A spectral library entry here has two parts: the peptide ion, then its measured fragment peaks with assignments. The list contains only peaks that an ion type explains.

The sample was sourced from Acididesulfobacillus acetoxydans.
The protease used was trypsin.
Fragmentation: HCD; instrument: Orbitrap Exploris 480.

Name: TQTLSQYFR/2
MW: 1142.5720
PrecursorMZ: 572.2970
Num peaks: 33
101.071 20 immonium Q
120.082 11 immonium F
175.120 72 y(1)
187.146 27 internal TL-CO
202.120 45 a(2)
212.104 45 b(2)-H2O
213.087 28 b(2)-NH3
215.140 15 internal TL
216.098 13 internal SQ
230.115 383 b(2)
305.163 11 y(2)-NH3
313.152 80 b(3)-H2O
314.137 25 b(3)-NH3
322.188 48 y(2)
331.162 88 b(3)
379.161 14 internal SQY
426.237 20 b(4)-H2O
427.217 12 b(4)-NH3
448.739 33 y(7)-H2O++
468.229 23 y(3)-NH3
485.253 89 y(3)
512.766 61 y(8)-H2O++
563.287 41 parent-H2O++
596.284 17 y(4)-NH3
613.312 96 y(4)
683.317 32 y(5)-NH3
700.345 506 y(5)
796.409 14 y(6)-NH3
813.430 324 y(6)
896.471 45 y(7)-H2O
897.448 40 y(7)-NH3
914.478 999 y(7)
1025.510 71 y(8)-NH3
How sure: almost certain, 99%

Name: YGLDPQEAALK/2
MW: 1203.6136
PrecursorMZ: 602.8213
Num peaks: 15
102.056 135 immonium E
129.103 999 y(1)-H2O
130.087 126 y(1)-NH3
136.076 968 immonium Y
147.114 159 y(1)
193.100 125 a(2)
221.094 389 b(2)
355.167 131 internal PQE
378.721 153 y(7)++
449.208 213 b(4)
531.319 105 y(5)
756.427 988 y(7)
871.458 355 y(8)
984.554 97 y(9)
1041.582 195 y(10)
How sure: almost certain, 99%